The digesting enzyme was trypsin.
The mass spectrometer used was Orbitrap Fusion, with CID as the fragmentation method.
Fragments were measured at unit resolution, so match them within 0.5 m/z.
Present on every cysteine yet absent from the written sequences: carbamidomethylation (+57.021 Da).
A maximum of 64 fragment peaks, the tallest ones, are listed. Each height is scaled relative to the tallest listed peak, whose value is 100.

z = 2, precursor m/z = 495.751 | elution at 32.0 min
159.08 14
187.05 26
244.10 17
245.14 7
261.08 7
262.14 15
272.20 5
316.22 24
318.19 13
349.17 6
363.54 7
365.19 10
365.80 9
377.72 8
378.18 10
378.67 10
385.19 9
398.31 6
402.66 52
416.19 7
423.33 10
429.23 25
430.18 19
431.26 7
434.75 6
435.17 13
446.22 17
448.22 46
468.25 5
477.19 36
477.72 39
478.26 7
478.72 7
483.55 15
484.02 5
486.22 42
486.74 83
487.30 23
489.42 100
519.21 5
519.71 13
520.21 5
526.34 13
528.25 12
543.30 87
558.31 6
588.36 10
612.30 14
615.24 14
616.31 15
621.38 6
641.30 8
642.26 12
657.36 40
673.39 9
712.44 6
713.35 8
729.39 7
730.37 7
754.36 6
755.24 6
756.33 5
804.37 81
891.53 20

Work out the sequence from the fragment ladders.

With m/z 495.751 and charge 2+, the precursor has a neutral mass of 989.487 Da.

y ladder, read from the C-terminal end, beginning with water plus a proton (19.018):
y2 261.08: +242.06 = possibly E + L/I, or K/Q + N
y3 318.19: +57.11 = G
y4 446.22: +128.03 = K/Q
y5 543.30: +97.08 = P
y6 657.36: +114.06 = N
y7 804.37: +147.01 = F
y8 891.53: +87.16 = S
What is left from the last y ion to MH+: 98.96 = V

Beginning at a proton (1.007), read the b ions from the N-terminus:
b(n) 187.05: +186.04 = possibly W, or A + D, or E + G, or S + V
b(n) 448.22: +261.17 = possibly C(+57.02) + T, or F + N, or M(+15.99) + N
b(n) 673.39: +225.17 = possibly K/Q + P
b(n) 730.37: +56.98 = G
The gap from the last b ion to the whole peptide (MH+, less water) is 242.11, which corresponds to possibly E + L/I, or K/Q + N

From these steps alone: VSFNP(K/Q)G[242.06 Da].

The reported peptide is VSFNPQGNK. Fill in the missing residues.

NK weighs 242.138, for the gap of 242.06.
Its calculated mass is 989.493 Da, and the precursor gives 989.487.

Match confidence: high
Annotation:
159.08	a2
187.05	b2
244.10	y2-17
261.08	y2
272.20	y5^2
316.22	b3-18
318.19	y3
402.66	y7^2
429.23	y4-17
446.22	y4
448.22	b4
486.74	parent-18^2
528.25	b5-17
543.30	y5
657.36	y6
673.39	b6
712.44	b7-18
713.35	b7-17
730.37	b7
804.37	y7
891.53	y8